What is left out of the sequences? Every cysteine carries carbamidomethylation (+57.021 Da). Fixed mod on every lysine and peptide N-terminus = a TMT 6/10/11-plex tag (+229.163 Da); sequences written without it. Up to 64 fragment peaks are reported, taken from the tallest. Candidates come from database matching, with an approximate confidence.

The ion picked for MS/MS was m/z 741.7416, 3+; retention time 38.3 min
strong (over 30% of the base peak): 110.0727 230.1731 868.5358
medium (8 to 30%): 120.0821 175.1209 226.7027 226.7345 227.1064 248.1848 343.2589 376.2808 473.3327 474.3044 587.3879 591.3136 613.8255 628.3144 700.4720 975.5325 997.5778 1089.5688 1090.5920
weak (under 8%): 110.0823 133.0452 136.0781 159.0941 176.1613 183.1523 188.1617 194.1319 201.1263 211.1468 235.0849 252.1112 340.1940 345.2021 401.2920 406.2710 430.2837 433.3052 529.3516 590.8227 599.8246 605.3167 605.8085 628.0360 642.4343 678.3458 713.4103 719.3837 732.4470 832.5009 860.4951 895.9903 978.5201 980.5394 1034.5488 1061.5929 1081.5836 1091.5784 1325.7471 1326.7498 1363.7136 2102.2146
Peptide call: LMIICDNHEPEIVAALR (prob. 99%)
Molecular formula: C94[13C]4H164N25[15N]O28S2; Error: +12.4 ppm; Matched intensity: 64%; Backbone bonds with an ion: 13 of 16; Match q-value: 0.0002; Stretches of unproven order: P10-E11, A14-L16
Assignments:
175.1209	y1
430.2837	y4
529.3516	y5
642.4343	y6
868.5358	y8
997.5778	y9
1363.7136	y12
343.2589	b1
474.3044	b2
587.3879	b3
700.4720	b4
860.4951	b5
975.5325	b6
1089.5688	b7
613.8255	b8++
678.3458	b9++
605.3167	b8-NH3++
832.5009	a5
1061.5929	a7
227.1064	EP internal
252.1112	NH internal
340.1940	PEI internal
110.0727	imm(H)
133.0452	imm(C(cam))
230.1731	whole tag
605.8085	b8-NH3++ M+1

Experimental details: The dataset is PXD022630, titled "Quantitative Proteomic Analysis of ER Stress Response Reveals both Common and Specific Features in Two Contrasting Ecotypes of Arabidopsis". The sample derives from Arabidopsis thaliana. The study compares the proteome response to endoplasmic reticulum stress, induced by tunicamycin, in seedlings of two Arabidopsis ecotypes (Col and Ler) differing in stress sensitivity, with a bzip28 bzip60 double mutant in the Col background as a further control. Untreated and treated seedlings were analysed in three biological replicates using TMT isobaric labelling, so each run holds a mix of conditions. Whole 9-day-old seedlings treated 12 h with 5 µg/mL tunicamycin or untreated; urea lysis, TCA precipitation, trypsin digestion, TMT labelling, high-pH reverse-phase fractionation, nanoLC-MS/MS on Q Exactive Plus. Experimental condition: material: whole seedlings. The protease here was trypsin. Fragmentation technique: HCD.